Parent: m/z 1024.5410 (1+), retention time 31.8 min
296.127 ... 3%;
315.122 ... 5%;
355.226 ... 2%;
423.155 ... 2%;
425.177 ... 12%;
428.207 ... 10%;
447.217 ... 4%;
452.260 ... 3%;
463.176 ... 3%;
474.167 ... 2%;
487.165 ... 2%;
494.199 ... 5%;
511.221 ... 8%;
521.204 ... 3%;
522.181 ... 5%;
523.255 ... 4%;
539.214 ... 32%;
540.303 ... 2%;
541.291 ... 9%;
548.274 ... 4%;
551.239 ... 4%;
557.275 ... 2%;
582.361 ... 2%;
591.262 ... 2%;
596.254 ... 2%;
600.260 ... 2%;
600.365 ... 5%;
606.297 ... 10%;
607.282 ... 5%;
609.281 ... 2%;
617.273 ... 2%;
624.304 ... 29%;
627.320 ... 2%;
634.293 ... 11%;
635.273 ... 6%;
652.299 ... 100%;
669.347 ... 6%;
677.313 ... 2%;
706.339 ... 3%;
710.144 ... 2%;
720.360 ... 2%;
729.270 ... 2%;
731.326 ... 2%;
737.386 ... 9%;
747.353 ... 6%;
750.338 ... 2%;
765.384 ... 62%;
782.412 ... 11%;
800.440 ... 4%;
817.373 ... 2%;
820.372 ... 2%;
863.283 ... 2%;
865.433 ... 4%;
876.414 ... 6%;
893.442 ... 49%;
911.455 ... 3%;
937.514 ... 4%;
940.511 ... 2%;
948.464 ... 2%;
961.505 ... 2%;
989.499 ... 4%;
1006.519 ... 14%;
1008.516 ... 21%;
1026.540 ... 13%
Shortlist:
1) SHAENILQI | 0.99
Error: -1.2 ppm
From protein: Kelch-like protein 24 (KLHL24, Q6TFL4)
Protein positions: 47-55
Observed mass: 1023.534 Da
Order not shown by the fragments: none
What each peak is:
* 296.127 = b3
* 315.122 = AEN internal
* 355.226 = y3-H2O
* 425.177 = b4
* 428.207 = AENI internal
* 511.221 = a5
* 521.204 = b5-H2O
* 522.181 = b5-NH3
* 539.214 = b5
* 600.365 = y5
* 624.304 = a6
* 634.293 = b6-H2O
* 635.273 = b6-NH3
* 652.299 = b6
* 737.386 = a7
* 765.384 = b7
* 800.440 = y7
* 865.433 = a8
* 876.414 = b8-NH3
* 893.442 = b8
* 937.514 = y8
* 1006.519 = p-H2O

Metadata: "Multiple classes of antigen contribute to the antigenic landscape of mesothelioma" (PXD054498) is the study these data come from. The specimen is from Homo sapiens. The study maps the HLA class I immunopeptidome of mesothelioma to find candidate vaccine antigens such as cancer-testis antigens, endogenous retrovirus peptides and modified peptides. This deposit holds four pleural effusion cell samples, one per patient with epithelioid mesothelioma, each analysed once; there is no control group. The sample: material: pleural effusion cells; clinical group: epithelioid malignant pleural mesothelioma; extract: HLA class I peptides (W6/32 immunoprecipitation). Peptides analyzed as is, no protease digest. Instrument used: Bruker Daltonics timsTOF series.